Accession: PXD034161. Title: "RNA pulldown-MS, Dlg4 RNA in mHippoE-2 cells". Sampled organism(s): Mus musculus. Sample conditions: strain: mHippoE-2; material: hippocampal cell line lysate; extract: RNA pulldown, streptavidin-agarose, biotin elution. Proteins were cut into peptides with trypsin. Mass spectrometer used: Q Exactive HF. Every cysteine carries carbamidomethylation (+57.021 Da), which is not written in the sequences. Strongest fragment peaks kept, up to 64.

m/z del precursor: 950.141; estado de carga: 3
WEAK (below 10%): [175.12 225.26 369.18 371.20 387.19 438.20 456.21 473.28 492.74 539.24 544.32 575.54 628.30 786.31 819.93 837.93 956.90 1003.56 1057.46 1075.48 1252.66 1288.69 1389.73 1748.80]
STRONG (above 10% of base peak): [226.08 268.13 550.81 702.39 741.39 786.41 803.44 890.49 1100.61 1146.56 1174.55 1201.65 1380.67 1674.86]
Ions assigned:
175.12	y1
473.28	y4
544.32	y5
702.39	y7
803.44	y8
1003.56	y10
1100.61	y11
550.81	y11 2+
1201.65	y12
1288.69	y13
1389.73	y14
1674.86	y17
837.93	y17 2+
628.30	b5
741.39	b6
371.20	b6 2+
1075.48	b9
1174.55	b10
1748.80	b16
786.41	y8-NH3
1057.46	b9-H2O
1146.56	a10
387.19	int. PSTT
Leading candidate: RQDDLISCSVPSTTSTPTVTSAAGLQR
Estimated confidence: almost certain
Mods: only the fixed ones
Share of listed intensity explained: 77%
Bonds covered: 14 of 26
Protein: Protein phosphatase 1 regulatory subunit 12A (Ppp1r12a, Q9DBR7)
Residues: 558-584
Species: Mus musculus
Precursor neutral mass: 2847.401 Da
Residues whose order the peaks leave open: R1-L5, S7-S9, P11-T13, T18-V19, S21-A22, G24-Q26